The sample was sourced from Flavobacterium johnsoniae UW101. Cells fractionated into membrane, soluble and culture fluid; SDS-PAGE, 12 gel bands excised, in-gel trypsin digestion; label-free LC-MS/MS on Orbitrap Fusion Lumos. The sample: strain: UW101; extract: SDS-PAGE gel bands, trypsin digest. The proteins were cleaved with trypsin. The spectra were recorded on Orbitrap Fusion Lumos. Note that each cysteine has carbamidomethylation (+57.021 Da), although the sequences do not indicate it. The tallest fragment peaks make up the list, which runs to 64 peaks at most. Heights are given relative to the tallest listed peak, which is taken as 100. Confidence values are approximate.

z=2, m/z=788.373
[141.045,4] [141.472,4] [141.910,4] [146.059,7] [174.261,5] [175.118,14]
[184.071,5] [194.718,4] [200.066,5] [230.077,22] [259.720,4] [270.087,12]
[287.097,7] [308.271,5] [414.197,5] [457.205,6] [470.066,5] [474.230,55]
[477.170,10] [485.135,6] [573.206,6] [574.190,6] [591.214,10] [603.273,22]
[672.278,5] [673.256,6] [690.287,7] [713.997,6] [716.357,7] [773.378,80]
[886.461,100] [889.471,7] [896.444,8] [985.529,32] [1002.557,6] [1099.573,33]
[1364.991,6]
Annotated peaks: 175.118: y1 +R; 474.230: y4 +PSD; 603.273: y5 +E; 716.357: y6 +I; 773.378: y7 +G; 886.461: y8 +I; 985.529: y9 +V; 1099.573: y10 +N; 230.077: b2 +ND; 287.097: b3 +G; 477.170: b4 +W(+3.99); 591.214: b5 +N; 690.287: b6 +V; 457.205: y4-NH3; 573.206: b5-H2O; 574.190: b5-NH3; 672.278: b6-H2O; 673.256: b6-NH3
Sequences that fit: {"NDGW(+3.99)NVIGIEPSDR": "good, 90%"}
PTMs: oxidation to kynurenine on W4 | Theoretical neutral mass: 1574.7325 Da | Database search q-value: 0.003 | Protein's organism: Flavobacterium johnsoniae | Stretches of unproven order: N1-D2, P11-D13